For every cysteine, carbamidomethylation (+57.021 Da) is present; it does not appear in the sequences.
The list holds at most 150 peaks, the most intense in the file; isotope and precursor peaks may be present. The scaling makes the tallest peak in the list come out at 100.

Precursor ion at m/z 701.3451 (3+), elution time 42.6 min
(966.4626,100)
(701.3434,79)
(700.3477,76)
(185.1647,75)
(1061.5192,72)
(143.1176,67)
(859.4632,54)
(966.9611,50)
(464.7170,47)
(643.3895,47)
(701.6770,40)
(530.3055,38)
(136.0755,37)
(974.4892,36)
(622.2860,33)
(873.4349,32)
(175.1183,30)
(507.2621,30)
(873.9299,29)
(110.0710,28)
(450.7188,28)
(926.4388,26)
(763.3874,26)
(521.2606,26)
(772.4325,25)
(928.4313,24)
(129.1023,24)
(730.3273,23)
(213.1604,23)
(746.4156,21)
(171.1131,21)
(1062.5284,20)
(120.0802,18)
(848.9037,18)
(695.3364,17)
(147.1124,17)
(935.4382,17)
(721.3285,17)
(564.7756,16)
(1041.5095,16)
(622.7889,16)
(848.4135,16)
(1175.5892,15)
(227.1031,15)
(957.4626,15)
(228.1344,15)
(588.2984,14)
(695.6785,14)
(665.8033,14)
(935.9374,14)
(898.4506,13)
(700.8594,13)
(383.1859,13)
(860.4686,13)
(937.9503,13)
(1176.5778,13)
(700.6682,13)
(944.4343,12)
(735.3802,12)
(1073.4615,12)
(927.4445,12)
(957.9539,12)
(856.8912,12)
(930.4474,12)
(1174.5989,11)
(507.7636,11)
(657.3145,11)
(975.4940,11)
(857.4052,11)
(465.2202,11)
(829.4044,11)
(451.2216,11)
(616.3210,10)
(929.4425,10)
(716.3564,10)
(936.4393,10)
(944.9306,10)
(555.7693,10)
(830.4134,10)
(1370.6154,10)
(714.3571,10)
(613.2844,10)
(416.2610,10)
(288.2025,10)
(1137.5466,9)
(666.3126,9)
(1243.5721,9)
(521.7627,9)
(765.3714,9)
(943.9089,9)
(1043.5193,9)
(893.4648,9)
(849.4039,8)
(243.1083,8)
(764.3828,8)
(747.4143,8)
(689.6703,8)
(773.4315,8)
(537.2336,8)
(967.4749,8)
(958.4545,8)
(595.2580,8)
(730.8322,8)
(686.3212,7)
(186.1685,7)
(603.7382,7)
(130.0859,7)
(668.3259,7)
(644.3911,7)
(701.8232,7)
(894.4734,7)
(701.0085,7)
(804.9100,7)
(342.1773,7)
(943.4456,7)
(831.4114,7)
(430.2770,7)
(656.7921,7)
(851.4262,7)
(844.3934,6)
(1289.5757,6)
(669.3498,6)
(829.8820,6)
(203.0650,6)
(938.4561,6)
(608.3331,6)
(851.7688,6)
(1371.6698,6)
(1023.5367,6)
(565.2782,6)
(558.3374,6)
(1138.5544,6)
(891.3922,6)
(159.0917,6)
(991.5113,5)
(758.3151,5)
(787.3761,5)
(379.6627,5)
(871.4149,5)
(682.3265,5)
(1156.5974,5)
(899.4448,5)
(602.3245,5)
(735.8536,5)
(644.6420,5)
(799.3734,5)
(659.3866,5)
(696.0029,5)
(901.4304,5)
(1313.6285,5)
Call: GLGEHRDYLSDSELNQLR
Match probability: 0.99
Modifications: none
Elemental formula: C88H140N28O32
Calculated mass: 2101.0188 Da
Error: -2.6 ppm
Matched intensity: 55%
Cleavages seen: 15 of 17
Marked peaks: 966.4626 y16^2 | 701.3434 prec^3 | 1061.5192 y9 | 143.1176 a2 | 859.4632 y7 | 966.9611 y16^2 iso1 | 464.7170 b8^2 | 643.3895 y5 | 701.6770 prec^3 iso1 | 530.3055 y4 | 136.0755 imm(Y) | 974.4892 y8 | 622.2860 b11^2 | 873.4349 y14^2 | 175.1183 y1 | 873.9299 y14^2 iso1 | 110.0710 imm(H) | 521.2606 b9^2 | 772.4325 y6 | 928.4313 b8 | 730.3273 b13^2 | 171.1131 b2 | 1062.5284 y9 iso1 | 695.3364 prec-H2O^3 | 721.3285 b13-H2O^2 | 564.7756 b10^2 | 1041.5095 b9 | 622.7889 b11^2 iso1 | 957.4626 y8-NH3 | 228.1344 b3 | 665.8033 b12^2 | 383.1859 b7^2 | 860.4686 y7 iso1 | 937.9503 y15^2 | 930.4474 b8 iso2 | 1174.5989 y10 | 975.4940 y8 iso1 | 465.2202 b8^2 iso1 | 929.4425 b8 iso1 | 555.7693 b10-H2O^2 | 613.2844 b11-H2O^2 | 416.2610 y3 | 288.2025 y2 | 1243.5721 b11 | 521.7627 b9^2 iso1 | 765.3714 b7 | 1043.5193 y9-H2O | 243.1083 internal-NQ | 773.4315 y6 iso1 | 730.8322 b13^2 iso1 | 644.3911 y5 iso1 | 804.9100 y13^2 | 656.7921 b12-H2O^2 | 203.0650 internal-SD | 938.4561 y15^2 iso1 | 565.2782 b10^2 iso1 | 1156.5974 y10-H2O | 644.6420 y16^3

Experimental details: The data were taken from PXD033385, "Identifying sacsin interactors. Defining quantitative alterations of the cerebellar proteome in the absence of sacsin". Species in the dataset: Homo sapiens and Mus musculus. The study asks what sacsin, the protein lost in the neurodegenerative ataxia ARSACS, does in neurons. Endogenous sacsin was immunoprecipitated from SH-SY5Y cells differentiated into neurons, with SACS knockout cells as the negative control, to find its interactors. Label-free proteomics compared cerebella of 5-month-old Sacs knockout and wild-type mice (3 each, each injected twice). Experimental condition: strain: C57BL/6; material: cerebellum; genotype: Sacs knockout; extract: whole tissue lysate (8 M urea); method: Orbitrap Exploris 480. The enzyme used for digestion was trypsin. These are HCD spectra.